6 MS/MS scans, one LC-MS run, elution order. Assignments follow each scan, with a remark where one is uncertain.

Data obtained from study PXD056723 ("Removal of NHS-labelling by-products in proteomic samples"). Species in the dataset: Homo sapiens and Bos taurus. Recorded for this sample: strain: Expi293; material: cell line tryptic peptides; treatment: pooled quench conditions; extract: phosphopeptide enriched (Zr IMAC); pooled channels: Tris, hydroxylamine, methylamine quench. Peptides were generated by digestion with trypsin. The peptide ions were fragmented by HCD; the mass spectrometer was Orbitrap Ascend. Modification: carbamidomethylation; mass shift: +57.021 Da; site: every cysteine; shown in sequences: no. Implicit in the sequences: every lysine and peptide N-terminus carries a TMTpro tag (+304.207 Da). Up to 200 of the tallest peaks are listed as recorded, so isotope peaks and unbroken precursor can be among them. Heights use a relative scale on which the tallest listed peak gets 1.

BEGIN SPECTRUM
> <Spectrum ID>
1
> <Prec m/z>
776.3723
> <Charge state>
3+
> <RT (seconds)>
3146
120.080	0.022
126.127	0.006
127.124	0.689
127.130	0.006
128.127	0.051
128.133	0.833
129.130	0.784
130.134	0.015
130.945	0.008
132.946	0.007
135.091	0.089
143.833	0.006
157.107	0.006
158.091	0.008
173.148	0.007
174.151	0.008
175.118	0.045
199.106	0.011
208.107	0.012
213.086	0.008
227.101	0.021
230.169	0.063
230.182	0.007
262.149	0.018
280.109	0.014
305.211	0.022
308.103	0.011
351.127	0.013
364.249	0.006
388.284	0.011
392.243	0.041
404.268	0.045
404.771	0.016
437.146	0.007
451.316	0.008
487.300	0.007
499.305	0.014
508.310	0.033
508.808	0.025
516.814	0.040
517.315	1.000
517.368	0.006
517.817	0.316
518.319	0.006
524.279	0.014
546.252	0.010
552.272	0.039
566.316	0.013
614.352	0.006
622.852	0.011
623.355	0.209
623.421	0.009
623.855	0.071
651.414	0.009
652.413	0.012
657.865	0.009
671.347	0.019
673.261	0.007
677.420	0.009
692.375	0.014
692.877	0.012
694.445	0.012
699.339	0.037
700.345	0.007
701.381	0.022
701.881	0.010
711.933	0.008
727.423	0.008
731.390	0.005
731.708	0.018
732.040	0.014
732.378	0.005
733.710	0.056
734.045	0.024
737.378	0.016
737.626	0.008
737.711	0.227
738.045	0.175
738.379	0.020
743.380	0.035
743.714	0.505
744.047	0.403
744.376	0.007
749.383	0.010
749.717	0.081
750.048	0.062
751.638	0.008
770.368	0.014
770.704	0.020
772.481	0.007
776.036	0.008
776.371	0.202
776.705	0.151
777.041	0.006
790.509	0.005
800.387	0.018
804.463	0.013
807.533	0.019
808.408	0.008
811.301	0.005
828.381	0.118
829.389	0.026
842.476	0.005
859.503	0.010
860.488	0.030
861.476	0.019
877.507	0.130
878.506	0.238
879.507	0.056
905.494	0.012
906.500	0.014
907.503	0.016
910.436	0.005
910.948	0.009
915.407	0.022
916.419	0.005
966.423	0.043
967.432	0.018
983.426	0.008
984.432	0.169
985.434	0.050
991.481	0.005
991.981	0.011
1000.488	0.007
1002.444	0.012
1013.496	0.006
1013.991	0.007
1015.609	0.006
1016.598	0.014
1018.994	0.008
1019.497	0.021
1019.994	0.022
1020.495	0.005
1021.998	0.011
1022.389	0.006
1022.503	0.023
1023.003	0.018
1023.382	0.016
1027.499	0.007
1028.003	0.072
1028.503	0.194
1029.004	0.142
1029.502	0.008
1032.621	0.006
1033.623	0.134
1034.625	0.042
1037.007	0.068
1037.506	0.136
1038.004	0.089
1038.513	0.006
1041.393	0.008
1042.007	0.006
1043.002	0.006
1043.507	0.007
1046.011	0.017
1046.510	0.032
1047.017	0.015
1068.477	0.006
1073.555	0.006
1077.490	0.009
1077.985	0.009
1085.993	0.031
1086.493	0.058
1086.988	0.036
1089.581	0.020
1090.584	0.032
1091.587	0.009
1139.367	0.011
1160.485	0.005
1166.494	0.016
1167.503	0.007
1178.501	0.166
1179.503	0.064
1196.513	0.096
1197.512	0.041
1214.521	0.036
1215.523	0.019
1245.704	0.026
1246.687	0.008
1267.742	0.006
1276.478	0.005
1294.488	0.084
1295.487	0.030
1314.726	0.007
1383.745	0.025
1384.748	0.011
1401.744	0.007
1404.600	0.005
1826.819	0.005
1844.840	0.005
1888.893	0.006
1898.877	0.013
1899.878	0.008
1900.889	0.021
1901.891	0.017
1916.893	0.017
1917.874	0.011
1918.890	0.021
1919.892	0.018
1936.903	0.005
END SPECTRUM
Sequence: SCFESS[Phospho]PDPELKSR - fairly confident
Assignments: 175.118 (y1); 262.149 (y2); 694.445 (y3); 807.533 (y4); 404.268 (y4(2+)); 1033.623 (y6); 517.315 (y6(2+)); 1245.704 (y8); 623.355 (y8(2+)); 392.243 (b1); 552.272 (b2); 699.339 (b3); 828.381 (b4); 915.407 (b5); 1294.488 (b8); 157.107 (y1-18); 158.091 (y1-17); 677.420 (y3-17); 790.509 (y4-17); 1015.609 (y6-18); 1016.598 (y6-17); 508.310 (y6-18(2+)); 566.316 (y7-17(2+)); 614.352 (y8-18(2+)); 1314.726 (y9-98); 657.865 (y9-98(2+)); 1401.744 (y10-98); 701.381 (y10-98(2+)); 984.432 (b6-98); 1196.513 (b8-98); 1276.478 (b8-18); 1028.003 (b13-98(2+)); 364.249 (a1); 524.279 (a2); 671.347 (a3); 800.387 (a4); 743.714 (prec-98(3+)); 770.368 (prec-18(3+)); 776.371 (prec(3+)); 199.106 (internal-PE-28); 213.086 (internal-PD); 227.101 (internal-PE); 280.109 (internal-CF-28); 308.103 (internal-CF); 437.146 (internal-CFE); 772.481 (internal-PELK); 120.080 (imm. F); 305.211 (intact tag); 126.127 (reporter ion); 127.124 (reporter ion); 127.130 (reporter ion); 128.127 (reporter ion); 128.133 (reporter ion); 129.130 (reporter ion); 130.134 (reporter ion); 404.771 (y4(2+) 13C); 508.808 (y6-18(2+) 13C); 517.817 (y6(2+) 13C); 518.319 (y6(2+) 13C2); 623.855 (y8(2+) 13C); 700.345 (b3 13C); 701.881 (y10-98(2+) 13C); 744.047 (prec-98(3+) 13C); 744.376 (prec-98(3+) 13C2); 770.704 (prec-18(3+) 13C); 776.705 (prec(3+) 13C); 777.041 (prec(3+) 13C2); 829.389 (b4 13C); 985.434 (b6-98 13C); 1034.625 (y6 13C); 1197.512 (b8-98 13C); 1295.487 (b8 13C)

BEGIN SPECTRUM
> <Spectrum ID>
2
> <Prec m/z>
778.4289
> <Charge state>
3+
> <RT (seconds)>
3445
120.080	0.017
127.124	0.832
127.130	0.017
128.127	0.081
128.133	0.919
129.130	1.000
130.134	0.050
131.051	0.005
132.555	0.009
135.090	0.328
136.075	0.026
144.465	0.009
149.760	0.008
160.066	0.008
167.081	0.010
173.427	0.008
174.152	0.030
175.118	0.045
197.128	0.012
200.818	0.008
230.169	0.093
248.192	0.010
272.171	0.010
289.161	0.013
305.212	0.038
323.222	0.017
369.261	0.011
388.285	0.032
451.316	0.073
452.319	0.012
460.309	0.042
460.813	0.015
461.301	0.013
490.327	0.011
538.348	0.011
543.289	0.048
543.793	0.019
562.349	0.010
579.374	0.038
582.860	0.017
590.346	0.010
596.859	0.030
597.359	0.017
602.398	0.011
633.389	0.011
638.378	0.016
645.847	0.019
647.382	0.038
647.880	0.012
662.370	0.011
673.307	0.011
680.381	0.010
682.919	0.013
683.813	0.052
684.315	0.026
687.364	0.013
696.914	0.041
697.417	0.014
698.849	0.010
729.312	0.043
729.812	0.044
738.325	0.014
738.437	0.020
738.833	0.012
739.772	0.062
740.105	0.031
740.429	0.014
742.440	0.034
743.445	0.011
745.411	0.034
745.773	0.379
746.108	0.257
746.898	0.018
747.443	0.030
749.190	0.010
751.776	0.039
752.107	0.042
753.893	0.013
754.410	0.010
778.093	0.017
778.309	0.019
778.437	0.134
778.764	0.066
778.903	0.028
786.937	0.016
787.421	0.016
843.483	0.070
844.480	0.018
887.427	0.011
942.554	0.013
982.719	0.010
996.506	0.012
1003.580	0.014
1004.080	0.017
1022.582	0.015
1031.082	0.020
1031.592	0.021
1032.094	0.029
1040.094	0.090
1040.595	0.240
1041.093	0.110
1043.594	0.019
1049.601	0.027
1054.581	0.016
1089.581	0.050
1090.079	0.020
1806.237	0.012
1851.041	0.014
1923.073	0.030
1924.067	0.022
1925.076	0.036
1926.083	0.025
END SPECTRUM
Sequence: KLS[Phospho]SGETVTYQK - fairly confident or KLSS[Phospho]GETVTYQK - doubtful
The site of the modification is ambiguous.
Assignments, taking the likeliest candidate: 451.316 (y1); 579.374 (y2); 742.440 (y3); 843.483 (y4); 942.554 (y5); 1043.594 (y6); 369.261 (b1(2+)); 645.847 (b6(2+)); 562.349 (y2-17); 460.309 (b3-98(2+)); 596.859 (b6-98(2+)); 647.382 (b7-98(2+)); 687.364 (b7-18(2+)); 696.914 (b8-98(2+)); 747.443 (b9-98(2+)); 787.421 (b9-18(2+)); 745.773 (prec-98(3+)); 136.075 (imm. Y); 305.212 (intact tag); 127.124 (reporter ion); 127.130 (reporter ion); 128.127 (reporter ion); 128.133 (reporter ion); 129.130 (reporter ion); 130.134 (reporter ion); 452.319 (y1 13C); 460.813 (b3-98(2+) 13C); 597.359 (b6-98(2+) 13C); 647.880 (b7-98(2+) 13C); 697.417 (b8-98(2+) 13C); 743.445 (y3 13C); 746.108 (prec-98(3+) 13C); 844.480 (y4 13C)

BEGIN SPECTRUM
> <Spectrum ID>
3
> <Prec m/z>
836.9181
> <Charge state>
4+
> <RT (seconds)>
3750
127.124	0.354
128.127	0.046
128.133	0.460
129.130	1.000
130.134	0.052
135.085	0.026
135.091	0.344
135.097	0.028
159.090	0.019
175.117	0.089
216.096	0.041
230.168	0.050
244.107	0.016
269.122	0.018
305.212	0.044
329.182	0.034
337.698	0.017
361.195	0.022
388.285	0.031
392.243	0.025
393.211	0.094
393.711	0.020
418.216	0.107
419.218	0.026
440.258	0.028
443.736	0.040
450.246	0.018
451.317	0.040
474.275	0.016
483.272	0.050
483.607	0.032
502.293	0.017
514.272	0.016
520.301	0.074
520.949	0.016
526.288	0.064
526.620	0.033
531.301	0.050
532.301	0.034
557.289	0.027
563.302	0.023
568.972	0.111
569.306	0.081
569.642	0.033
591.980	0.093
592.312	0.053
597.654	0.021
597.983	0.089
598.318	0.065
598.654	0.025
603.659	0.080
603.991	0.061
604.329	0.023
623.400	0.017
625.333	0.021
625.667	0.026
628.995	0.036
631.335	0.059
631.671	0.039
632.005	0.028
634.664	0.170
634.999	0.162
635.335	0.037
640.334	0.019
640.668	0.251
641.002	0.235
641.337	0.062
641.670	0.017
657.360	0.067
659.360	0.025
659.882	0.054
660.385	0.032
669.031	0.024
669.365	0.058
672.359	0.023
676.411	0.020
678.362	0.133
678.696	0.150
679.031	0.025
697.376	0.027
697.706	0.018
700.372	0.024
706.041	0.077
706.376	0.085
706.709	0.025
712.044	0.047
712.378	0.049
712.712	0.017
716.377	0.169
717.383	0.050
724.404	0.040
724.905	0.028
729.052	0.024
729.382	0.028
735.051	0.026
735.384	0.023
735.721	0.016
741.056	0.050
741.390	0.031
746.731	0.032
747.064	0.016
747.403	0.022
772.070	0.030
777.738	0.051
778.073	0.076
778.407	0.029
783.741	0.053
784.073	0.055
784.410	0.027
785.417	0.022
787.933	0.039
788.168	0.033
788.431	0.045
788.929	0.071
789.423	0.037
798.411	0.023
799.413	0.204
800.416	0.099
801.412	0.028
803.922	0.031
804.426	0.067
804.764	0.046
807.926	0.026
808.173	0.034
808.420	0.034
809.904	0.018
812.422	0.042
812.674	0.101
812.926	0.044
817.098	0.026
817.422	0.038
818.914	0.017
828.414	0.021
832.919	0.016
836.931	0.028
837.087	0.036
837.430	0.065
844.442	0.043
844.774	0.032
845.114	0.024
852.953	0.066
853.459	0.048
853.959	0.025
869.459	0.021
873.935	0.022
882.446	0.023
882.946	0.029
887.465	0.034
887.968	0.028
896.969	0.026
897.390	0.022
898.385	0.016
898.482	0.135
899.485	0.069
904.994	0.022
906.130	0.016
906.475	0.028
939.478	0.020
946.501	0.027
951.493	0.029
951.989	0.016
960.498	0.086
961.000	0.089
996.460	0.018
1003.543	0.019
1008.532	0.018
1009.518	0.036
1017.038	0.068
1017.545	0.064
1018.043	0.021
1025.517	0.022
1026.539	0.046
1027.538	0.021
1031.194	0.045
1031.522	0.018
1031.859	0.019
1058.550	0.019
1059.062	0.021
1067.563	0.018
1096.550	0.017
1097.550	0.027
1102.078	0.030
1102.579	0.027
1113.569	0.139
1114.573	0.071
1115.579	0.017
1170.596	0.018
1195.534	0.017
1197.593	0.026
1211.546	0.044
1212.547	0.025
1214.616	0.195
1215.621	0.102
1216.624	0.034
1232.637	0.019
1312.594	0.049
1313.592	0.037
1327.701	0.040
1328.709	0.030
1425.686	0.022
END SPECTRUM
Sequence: SQHQTKEEQSQITSQVT[Phospho]GQIGWR - confident
Assignments: 175.117 (y1); 361.195 (y2); 418.216 (y3); 531.301 (y4); 659.360 (y5); 716.377 (y6); 897.390 (y7); 996.460 (y8); 1211.546 (y10); 1312.594 (y11); 1425.686 (y12); 392.243 (b1); 520.301 (b2); 657.360 (b3); 329.182 (b3(2+)); 393.211 (b4(2+)); 443.736 (b5(2+)); 659.882 (b6(2+)); 440.258 (b6(3+)); 724.404 (b7(2+)); 483.272 (b7(3+)); 788.929 (b8(2+)); 526.288 (b8(3+)); 852.953 (b9(2+)); 568.972 (b9(3+)); 597.983 (b10(3+)); 960.498 (b11(2+)); 640.668 (b11(3+)); 1017.038 (b12(2+)); 678.362 (b12(3+)); 1067.563 (b13(2+)); 712.044 (b13(3+)); 741.056 (b14(3+)); 783.741 (b15(3+)); 514.272 (y4-17); 799.413 (y7-98); 898.482 (y8-98); 1026.539 (y9-98); 1113.569 (y10-98); 557.289 (y10-98(2+)); 1214.616 (y11-98); 1327.701 (y12-98); 502.293 (b2-18); 640.334 (b3-17); 844.442 (b9-17(2+)); 887.465 (b10-18(2+)); 951.493 (b11-18(2+)); 1008.532 (b12-17(2+)); 1058.550 (b13-18(2+)); 1102.078 (b14-18(2+)); 812.422 (prec-98(4+)); 216.096 (internal-QS); 244.107 (internal-GW); 159.090 (imm. W); 305.212 (intact tag); 127.124 (reporter ion); 128.127 (reporter ion); 128.133 (reporter ion); 129.130 (reporter ion); 130.134 (reporter ion); 393.711 (b4(2+) 13C); 419.218 (y3 13C); 483.607 (b7(3+) 13C); 526.620 (b8(3+) 13C); 532.301 (y4 13C); 569.306 (b9(3+) 13C); 569.642 (b9(3+) 13C2); 598.318 (b10(3+) 13C); 598.654 (b10(3+) 13C2); 641.002 (b11(3+) 13C); 641.337 (b11(3+) 13C2); 641.670 (b11(3+) 13C3); 660.385 (b6(2+) 13C); 678.696 (b12(3+) 13C); 679.031 (b12(3+) 13C2); 712.378 (b13(3+) 13C); 712.712 (b13(3+) 13C2); 717.383 (y6 13C); 724.905 (b7(2+) 13C); 741.390 (b14(3+) 13C); 784.073 (b15(3+) 13C); 784.410 (b15(3+) 13C2); 800.416 (y7-98 13C); 801.412 (y7-98 13C2); 812.674 (prec-98(4+) 13C); 812.926 (prec-98(4+) 13C2); 853.459 (b9(2+) 13C); 853.959 (b9(2+) 13C2); 887.968 (b10-18(2+) 13C); 899.485 (y8-98 13C); 951.989 (b11-18(2+) 13C); 961.000 (b11(2+) 13C); 1017.545 (b12(2+) 13C); 1018.043 (b12(2+) 13C2); 1027.538 (y9-98 13C); 1102.579 (b14-18(2+) 13C); 1114.573 (y10-98 13C); 1115.579 (y10-98 13C2); 1212.547 (y10 13C); 1215.621 (y11-98 13C); 1216.624 (y11-98 13C2); 1313.592 (y11 13C); 1328.709 (y12-98 13C)

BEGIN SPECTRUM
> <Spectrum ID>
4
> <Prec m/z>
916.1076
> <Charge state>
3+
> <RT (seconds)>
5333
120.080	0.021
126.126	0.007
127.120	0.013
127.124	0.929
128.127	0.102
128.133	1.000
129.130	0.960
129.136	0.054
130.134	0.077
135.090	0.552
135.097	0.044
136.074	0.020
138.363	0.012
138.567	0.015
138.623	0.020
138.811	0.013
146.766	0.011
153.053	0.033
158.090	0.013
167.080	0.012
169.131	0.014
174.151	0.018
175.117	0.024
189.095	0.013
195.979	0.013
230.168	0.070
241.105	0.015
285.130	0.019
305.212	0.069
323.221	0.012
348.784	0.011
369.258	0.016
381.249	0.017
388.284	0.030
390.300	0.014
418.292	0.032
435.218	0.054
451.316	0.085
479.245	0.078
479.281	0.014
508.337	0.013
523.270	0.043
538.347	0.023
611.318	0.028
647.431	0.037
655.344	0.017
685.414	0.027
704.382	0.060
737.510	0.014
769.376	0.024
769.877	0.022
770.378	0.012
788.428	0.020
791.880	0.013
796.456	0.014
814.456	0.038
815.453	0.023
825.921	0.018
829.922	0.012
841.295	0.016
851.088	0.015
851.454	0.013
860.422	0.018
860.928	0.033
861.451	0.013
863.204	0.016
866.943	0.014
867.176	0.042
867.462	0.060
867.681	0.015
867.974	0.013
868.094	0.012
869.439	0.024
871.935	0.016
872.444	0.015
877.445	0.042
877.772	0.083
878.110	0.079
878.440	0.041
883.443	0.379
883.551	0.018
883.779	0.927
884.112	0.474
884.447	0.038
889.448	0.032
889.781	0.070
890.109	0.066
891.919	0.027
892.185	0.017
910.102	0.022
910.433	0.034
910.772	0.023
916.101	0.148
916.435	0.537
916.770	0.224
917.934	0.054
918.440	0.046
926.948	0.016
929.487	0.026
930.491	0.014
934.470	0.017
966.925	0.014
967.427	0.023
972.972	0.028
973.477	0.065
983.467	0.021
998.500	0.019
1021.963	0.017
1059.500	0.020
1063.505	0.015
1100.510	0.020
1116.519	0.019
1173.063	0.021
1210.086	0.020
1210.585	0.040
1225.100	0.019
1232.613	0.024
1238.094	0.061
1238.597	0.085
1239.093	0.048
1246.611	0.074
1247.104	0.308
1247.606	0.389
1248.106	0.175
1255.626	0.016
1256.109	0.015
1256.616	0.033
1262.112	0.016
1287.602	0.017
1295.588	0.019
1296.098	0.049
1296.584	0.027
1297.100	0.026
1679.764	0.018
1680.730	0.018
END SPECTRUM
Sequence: LNGDTEEGFNRLS[Phospho]DEFSK - confident
Assignments: 451.316 (y1); 538.347 (y2); 685.414 (y3); 814.456 (y4); 929.487 (y5); 1021.963 (y14(2+)); 418.292 (b1); 704.382 (b4); 934.470 (b6); 1063.505 (b7); 769.376 (b11(2+)); 825.921 (b12(2+)); 966.925 (b14(2+)); 998.500 (y6-98); 972.972 (y14-98(2+)); 860.422 (b13-98(2+)); 917.934 (b14-98(2+)); 390.300 (a1); 883.443 (prec-98(3+)); 910.102 (prec-18(3+)); 916.101 (prec(3+)); 120.080 (imm. F); 305.212 (intact tag); 126.126 (reporter ion); 127.120 (reporter ion); 127.124 (reporter ion); 128.127 (reporter ion); 128.133 (reporter ion); 129.130 (reporter ion); 129.136 (reporter ion); 130.134 (reporter ion); 769.877 (b11(2+) 13C); 770.378 (b11(2+) 13C2); 815.453 (y4 13C); 860.928 (b13-98(2+) 13C); 883.779 (prec-98(3+) 13C); 884.112 (prec-98(3+) 13C2); 884.447 (prec-98(3+) 13C3); 910.433 (prec-18(3+) 13C); 910.772 (prec-18(3+) 13C2); 918.440 (b14-98(2+) 13C); 930.491 (y5 13C); 967.427 (b14(2+) 13C)

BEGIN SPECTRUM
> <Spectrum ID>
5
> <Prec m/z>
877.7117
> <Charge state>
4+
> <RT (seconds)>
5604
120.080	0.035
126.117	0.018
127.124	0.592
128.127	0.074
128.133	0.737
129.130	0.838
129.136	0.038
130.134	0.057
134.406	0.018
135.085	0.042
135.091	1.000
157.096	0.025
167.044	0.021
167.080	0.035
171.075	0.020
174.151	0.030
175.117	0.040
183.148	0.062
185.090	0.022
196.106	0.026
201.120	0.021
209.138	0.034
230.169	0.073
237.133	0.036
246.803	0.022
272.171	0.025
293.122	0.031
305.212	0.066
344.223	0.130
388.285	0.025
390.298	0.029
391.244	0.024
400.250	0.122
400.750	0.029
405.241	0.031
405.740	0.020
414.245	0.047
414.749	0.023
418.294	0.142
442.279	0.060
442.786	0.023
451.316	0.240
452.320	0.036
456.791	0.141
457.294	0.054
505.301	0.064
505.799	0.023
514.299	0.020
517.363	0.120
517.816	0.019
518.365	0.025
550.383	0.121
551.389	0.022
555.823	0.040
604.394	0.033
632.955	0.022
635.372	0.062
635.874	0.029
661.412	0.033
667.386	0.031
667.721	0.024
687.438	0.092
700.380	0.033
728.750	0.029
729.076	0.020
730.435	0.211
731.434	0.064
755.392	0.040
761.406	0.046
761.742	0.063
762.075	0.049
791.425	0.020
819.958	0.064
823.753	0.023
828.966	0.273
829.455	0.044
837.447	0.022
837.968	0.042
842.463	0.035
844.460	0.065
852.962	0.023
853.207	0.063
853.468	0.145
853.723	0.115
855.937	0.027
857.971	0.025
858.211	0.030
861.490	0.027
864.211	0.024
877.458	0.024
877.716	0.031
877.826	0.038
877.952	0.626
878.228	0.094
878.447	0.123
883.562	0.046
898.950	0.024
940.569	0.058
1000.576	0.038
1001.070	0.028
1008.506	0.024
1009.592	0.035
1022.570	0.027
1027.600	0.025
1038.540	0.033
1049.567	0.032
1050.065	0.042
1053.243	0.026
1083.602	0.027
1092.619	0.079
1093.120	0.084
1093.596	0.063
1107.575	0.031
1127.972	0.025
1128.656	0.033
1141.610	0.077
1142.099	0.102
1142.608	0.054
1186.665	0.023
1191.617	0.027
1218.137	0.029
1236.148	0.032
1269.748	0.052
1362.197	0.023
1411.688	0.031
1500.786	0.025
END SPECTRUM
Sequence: IVSGS[Phospho]PISTPSPS[Phospho]PLPRTPTSTPVHVK - tentative or IVSGS[Phospho]PISTPSPSPLPRT[Phospho]PTSTPVHVK - doubtful or IVSGS[Phospho]PISTPS[Phospho]PSPLPRTPTSTPVHVK - doubtful
The site of the modification is ambiguous.
Assignments, taking the likeliest candidate: 451.316 (y1); 550.383 (y2); 687.438 (y3); 344.223 (y3(2+)); 883.562 (y5); 442.279 (y5(2+)); 1269.748 (y9); 635.372 (y9(2+)); 1049.567 (y16(2+)); 1141.610 (y18(2+)); 761.406 (y18(3+)); 418.294 (b1); 517.363 (b2); 604.394 (b3); 661.412 (b4); 1038.540 (b7); 1000.576 (y16-98(2+)); 1092.619 (y18-98(2+)); 1186.665 (y20-98(2+)); 730.435 (b5-98); 940.569 (b7-98); 1027.600 (b8-98); 1107.575 (b8-18); 1128.656 (b9-98); 1362.197 (b24-98(2+)); 390.298 (a1); 853.207 (prec-98(4+)); 877.716 (prec(4+)); 157.096 (internal-PS-28); 167.080 (internal-PS-18); 185.090 (internal-PS); 201.120 (internal-IS); 209.138 (internal-VH-28); 237.133 (internal-VH); 305.212 (intact tag); 126.117 (reporter ion); 127.124 (reporter ion); 128.127 (reporter ion); 128.133 (reporter ion); 129.130 (reporter ion); 129.136 (reporter ion); 130.134 (reporter ion); 452.320 (y1 13C); 518.365 (b2 13C); 551.389 (y2 13C); 635.874 (y9(2+) 13C); 731.434 (b5-98 13C); 761.742 (y18(3+) 13C); 762.075 (y18(3+) 13C2); 1001.070 (y16-98(2+) 13C); 1050.065 (y16(2+) 13C); 1093.120 (y18-98(2+) 13C)

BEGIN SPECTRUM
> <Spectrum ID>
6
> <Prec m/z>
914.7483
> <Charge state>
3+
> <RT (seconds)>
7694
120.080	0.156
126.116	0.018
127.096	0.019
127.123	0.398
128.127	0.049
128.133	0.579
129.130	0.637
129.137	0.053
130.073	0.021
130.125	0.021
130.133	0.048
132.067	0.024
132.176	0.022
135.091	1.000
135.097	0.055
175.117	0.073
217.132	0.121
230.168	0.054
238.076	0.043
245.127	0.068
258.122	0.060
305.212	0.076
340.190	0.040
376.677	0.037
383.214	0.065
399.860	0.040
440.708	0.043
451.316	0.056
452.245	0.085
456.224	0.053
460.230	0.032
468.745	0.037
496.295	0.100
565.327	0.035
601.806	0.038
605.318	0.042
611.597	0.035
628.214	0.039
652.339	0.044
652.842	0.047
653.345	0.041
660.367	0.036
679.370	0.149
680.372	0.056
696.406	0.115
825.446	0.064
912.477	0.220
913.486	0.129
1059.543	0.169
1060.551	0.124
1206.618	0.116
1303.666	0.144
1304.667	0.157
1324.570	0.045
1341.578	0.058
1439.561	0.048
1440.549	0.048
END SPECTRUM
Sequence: M[Oxidation]LNSS[Phospho]FEDDPFFSESILAHR - tentative or M[Oxidation]LNS[Phospho]SFEDDPFFSESILAHR - tentative
The site of the modification is ambiguous.
Assignments, taking the likeliest candidate: 175.117 (y1); 383.214 (y3); 496.295 (y4); 696.406 (y6); 825.446 (y7); 912.477 (y8); 1059.543 (y9); 1206.618 (y10); 1303.666 (y11); 652.339 (y11(2+)); 452.245 (b1); 565.327 (b2); 679.370 (b3); 1439.561 (b9); 340.190 (y6-17(2+)); 1341.578 (b9-98); 217.132 (internal-PF-28); 245.127 (internal-PF); 120.080 (imm. F); 305.212 (intact tag); 126.116 (reporter ion); 127.123 (reporter ion); 128.127 (reporter ion); 128.133 (reporter ion); 129.130 (reporter ion); 129.137 (reporter ion); 130.133 (reporter ion); 652.842 (y11(2+) 13C); 653.345 (y11(2+) 13C2); 680.372 (b3 13C); 913.486 (y8 13C); 1060.551 (y9 13C); 1304.667 (y11 13C)